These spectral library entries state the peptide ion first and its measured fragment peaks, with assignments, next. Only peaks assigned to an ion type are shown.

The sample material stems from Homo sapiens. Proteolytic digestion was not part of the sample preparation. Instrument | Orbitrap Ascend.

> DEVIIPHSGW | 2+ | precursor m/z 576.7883
110.0713 / 8 <imm(H)>; 159.0918 / 24 <imm(W)>; 217.0820 / 46 <a2>; 245.0769 / 51 <b2>; 322.1521 / 5 <internal-PHS>; 344.1456 / 36 <b3>
457.2294 / 11 <b4>; 486.2095 / 26 <y4>; 565.2499 / 10 <y5-H2O>; 583.2643 / 100 <y5>; 696.3465 / 35 <y6>; 908.5023 / 16 <y8>
Reliability: firm, 99%

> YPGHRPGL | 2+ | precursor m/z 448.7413
110.0714 / 3 <imm(H)>; 132.1022 / 2 <y1>; 136.0757 / 21 <imm(Y)>; 155.0812 / 5 <internal-PG>; 233.1281 / 5 <a2>; 261.1229 / 2 <b2>
286.1759 / 4 <y3>; 290.1721 / 7 <y5++>; 318.6822 / 4 <y6++>; 442.2773 / 6 <y4>; 579.3362 / 10 <y5>; 636.3597 / 34 <y6>
733.4140 / 100 <y7>
Reliability: firm, 99%

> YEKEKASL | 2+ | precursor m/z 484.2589
132.1016 / 1 <y1>; 136.0758 / 17 <imm(Y)>; 219.1339 / 4 <y2>; 265.1183 / 14 <a2>; 293.1131 / 6 <b2>; 329.6933 / 2 <y6-NH3++>
338.2047 / 4 <y6++>; 386.2409 / 2 <internal-KEK>; 393.7231 / 4 <y7-H2O++>; 402.7273 / 5 <y7++>; 418.2680 / 3 <y4>; 475.2522 / 3 <p-H2O++>
547.3075 / 6 <y5>; 550.2514 / 3 <b4>; 675.4047 / 25 <y6>; 749.3808 / 3 <b6>; 804.4449 / 7 <y7>; 836.4130 / 9 <b7>
967.5083 / 100 <p>
Reliability: firm, 99%